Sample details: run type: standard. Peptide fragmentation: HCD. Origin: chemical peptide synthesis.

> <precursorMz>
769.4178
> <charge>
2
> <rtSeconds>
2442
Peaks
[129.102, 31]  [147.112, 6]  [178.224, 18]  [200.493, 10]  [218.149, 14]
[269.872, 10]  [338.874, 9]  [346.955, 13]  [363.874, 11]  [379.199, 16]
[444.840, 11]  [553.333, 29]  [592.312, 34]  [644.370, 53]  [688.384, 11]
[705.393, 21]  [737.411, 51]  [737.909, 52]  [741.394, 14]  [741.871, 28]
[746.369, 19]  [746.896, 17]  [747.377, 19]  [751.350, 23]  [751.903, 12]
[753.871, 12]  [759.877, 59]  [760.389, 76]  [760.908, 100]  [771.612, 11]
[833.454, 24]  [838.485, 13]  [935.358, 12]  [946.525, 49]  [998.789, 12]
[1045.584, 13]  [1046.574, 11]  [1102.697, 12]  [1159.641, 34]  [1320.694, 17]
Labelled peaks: 147.11 = y1 +K, 218.15 = y2 +A, 833.45 = y7, 946.53 = y8 +I, 1045.58 = y9 +V, 1159.64 = y10 +N, 644.37 = y11^2 +K, 379.20 = b3 +YSK, 592.31 = b5 +NV, 705.39 = b6 +I, 1320.69 = b11, 129.10 = y1-H2O, 760.91 = p-NH3^2
Best candidate: YSKNVIMEELIAK (confident)
Monoisotopic mass: 1536.8222 Da
Precursor error: -0.7 ppm
Cleavages seen: 7 of 12
Order not shown by the fragments: Y1-S2, M7-I11